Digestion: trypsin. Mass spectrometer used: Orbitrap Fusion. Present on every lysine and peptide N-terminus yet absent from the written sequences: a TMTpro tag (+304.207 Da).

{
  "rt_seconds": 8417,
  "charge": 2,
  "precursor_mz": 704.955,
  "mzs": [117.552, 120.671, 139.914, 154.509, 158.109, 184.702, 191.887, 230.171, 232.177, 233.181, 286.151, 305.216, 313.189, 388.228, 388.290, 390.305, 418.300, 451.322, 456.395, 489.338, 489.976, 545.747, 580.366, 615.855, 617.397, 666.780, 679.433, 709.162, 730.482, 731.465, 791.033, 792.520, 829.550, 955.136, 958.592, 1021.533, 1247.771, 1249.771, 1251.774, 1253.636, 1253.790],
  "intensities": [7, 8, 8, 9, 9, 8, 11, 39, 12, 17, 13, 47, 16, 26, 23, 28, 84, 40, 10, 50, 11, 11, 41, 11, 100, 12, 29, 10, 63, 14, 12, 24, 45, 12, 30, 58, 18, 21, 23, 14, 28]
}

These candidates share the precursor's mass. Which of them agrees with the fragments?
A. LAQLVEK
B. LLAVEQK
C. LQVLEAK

Final answer: A, LAQLVEK.

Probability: 99%
Matched peaks: 305.216: cleaved tag, 313.189: AQL internal, 390.305: a(1), 418.300: b(1), 451.322: y(1), 489.338: b(2), 580.366: y(2), 617.397: b(3), 679.433: y(3), 730.482: b(4), 792.520: y(4), 829.550: b(5), 958.592: b(6)